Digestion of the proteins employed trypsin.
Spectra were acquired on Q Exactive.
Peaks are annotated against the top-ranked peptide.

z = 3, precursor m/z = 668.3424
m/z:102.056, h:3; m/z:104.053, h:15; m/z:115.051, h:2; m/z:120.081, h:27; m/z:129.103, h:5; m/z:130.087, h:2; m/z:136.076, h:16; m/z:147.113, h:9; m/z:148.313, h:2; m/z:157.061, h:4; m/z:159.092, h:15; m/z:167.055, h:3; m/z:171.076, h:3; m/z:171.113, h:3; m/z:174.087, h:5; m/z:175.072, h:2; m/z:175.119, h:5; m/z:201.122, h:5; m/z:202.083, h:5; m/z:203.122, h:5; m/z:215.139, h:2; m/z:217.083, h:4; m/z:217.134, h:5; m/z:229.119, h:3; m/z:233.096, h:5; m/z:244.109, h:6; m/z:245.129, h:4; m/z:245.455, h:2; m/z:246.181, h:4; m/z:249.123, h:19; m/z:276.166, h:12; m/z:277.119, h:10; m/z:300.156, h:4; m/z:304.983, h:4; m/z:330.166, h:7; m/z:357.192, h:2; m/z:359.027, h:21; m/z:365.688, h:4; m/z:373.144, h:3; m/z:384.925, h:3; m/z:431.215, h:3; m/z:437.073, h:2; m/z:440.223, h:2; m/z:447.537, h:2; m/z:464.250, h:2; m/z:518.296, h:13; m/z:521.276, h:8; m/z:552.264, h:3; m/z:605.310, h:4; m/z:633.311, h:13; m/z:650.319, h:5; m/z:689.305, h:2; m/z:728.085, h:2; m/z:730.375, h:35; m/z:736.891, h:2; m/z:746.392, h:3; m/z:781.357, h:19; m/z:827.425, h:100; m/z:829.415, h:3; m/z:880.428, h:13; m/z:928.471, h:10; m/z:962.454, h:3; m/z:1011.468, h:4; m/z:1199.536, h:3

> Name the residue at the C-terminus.
Arginine (R)

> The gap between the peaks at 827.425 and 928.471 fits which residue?
The distance between the peaks is 101.046, which fits the residue mass of threonine (T), 101.048.

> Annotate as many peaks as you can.
175.12 y1, 276.17 y2, 518.30 y4, 730.38 y6, 365.69 y6^2, 827.43 y7, 928.47 y8, 521.28 y9^2, 277.12 b2, 633.31 b5, 746.39 b6, 962.45 b8, 829.42 b7-H2O, 249.12 a2, 605.31 a5, 171.11 GL internal, 201.12 DI-CO internal, 215.14 IT internal, 217.08 TD internal, 229.12 DI internal, 244.11 WG internal, 330.17 ITD internal, 357.19 WGL internal, 431.22 TDIT internal, 552.26 PPDLE internal, 102.06 E immonium, 120.08 F immonium, 159.09 W immonium

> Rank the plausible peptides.
FEWGLITDITPPDLETR (very high)